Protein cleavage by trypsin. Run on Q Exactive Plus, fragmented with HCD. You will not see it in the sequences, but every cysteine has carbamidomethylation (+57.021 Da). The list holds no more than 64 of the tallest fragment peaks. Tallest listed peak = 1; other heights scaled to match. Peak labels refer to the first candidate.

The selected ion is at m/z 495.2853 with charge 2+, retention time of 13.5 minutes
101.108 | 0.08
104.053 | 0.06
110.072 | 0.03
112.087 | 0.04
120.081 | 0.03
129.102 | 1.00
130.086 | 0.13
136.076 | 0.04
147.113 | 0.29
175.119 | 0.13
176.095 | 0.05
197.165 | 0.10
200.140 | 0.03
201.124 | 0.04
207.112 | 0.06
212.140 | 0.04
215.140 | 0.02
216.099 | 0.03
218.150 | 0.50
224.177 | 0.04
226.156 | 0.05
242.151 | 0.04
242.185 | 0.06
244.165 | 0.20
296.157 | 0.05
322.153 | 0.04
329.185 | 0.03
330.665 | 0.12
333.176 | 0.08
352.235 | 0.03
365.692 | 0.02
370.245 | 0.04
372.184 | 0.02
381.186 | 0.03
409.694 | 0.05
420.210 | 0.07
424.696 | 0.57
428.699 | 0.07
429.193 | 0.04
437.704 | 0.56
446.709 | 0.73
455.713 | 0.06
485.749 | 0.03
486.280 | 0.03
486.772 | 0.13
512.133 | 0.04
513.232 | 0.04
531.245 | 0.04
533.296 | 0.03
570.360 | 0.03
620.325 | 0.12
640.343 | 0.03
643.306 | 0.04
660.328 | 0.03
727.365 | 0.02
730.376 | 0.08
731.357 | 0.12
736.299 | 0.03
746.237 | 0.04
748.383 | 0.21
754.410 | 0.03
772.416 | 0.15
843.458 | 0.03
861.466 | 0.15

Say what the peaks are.
147.113  y1 +K
218.150  y2 +A
333.176  y3 +N(+0.98)
420.210  y4 +S
533.296  y5 +L
620.325  y6 +S
748.383  y7 +Q
861.466  y8 +I
242.185  b2 +KI
370.245  b3 +Q
570.360  b5 +SL
772.416  b7 +SN(+0.98)
843.458  b8 +A
129.102  y1-H2O
130.086  y1-NH3
200.140  y2-H2O
201.124  y2-NH3
730.376  y7-H2O
731.357  y7-NH3
365.692  y7-H2O²⁺
224.177  b2-H2O
352.235  b3-H2O
754.410  b7-H2O
101.108  a1
486.280  prec-H2O²⁺
486.772  prec-NH3²⁺

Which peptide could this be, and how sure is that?
KIQSLSN(+0.98)AK (prob. 99%)

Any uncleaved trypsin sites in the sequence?
The chain stayed uncut after K1, which makes 1.

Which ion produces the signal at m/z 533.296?
You are looking at y5 at m/z 533.296, which corresponds to the last 5 residues (LSNAK), charge 1+.

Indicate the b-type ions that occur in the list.
b2, b3, b5, b7 and b8.

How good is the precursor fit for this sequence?
The mass error is +0.7 ppm, as the calculated m/z is 495.2849.